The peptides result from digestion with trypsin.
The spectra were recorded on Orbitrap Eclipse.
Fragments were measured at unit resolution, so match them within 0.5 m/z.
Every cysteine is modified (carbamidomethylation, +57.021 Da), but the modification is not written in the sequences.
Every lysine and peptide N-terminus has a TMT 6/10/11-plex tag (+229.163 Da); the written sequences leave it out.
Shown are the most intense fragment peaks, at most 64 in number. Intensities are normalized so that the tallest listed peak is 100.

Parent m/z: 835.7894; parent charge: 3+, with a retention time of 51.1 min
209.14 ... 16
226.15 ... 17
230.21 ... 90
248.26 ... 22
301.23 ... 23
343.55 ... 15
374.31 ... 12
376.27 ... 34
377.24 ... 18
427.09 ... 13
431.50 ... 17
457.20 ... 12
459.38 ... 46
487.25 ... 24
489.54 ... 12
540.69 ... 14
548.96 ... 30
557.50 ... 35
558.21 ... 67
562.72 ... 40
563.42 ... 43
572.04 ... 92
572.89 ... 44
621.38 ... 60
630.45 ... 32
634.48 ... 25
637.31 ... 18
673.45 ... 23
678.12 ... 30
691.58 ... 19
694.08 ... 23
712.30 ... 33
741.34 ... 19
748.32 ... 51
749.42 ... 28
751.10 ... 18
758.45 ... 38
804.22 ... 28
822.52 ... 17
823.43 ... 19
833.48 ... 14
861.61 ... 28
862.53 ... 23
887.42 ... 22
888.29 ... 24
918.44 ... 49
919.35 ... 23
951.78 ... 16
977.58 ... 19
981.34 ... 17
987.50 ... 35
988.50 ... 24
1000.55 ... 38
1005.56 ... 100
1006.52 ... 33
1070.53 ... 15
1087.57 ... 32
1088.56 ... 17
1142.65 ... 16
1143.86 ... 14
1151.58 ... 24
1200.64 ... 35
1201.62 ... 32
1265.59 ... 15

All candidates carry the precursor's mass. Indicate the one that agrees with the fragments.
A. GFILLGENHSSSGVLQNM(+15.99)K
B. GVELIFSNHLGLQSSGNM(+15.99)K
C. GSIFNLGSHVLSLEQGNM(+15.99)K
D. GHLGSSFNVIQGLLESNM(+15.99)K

GSIFNLGSHVLSLEQGNM(+15.99)K, candidate C. The number of matched b and y ions is 4 for A, 6 for B, 18 for C and 5 for D.

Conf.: 99%
Ions assigned: 374.31 -> b2, 376.27 -> y1, 459.38 -> a3, 487.25 -> b3, 572.04 -> b9++, 621.38 -> b10++, 634.48 -> b4, 637.31 -> y3, 678.12 -> b11++, 748.32 -> b5, 749.42 -> b5 13C, 751.10 -> y11++, 822.52 -> y5, 833.48 -> b14-H2O++ or a6, 861.61 -> b6, 918.44 -> b7, 919.35 -> b7 13C, 987.50 -> b8-H2O, 1005.56 -> b8, 1006.52 -> b8 13C, 1142.65 -> b9, 1151.58 -> y8